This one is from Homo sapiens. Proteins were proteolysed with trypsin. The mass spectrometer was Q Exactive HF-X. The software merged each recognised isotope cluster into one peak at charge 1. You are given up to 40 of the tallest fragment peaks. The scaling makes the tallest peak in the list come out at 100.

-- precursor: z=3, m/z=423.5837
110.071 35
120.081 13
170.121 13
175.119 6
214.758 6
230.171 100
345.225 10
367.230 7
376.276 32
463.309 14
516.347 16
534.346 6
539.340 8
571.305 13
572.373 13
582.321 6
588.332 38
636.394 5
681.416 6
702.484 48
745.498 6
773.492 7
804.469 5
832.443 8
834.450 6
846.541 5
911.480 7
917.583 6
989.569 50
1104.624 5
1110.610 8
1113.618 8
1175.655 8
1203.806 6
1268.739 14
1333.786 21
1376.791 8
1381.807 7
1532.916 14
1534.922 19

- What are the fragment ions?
  - whole tag, 230.171
- b3, 588.332
- y1, 376.276
- precursor, 1268.739
- y2, 463.309
- b3-17, 571.305
- imm. F, 120.081
- y4, 681.416
- y3, 534.346

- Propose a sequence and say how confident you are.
  [TMT6plex]-RSDFASK[TMT6plex]
Confidence: high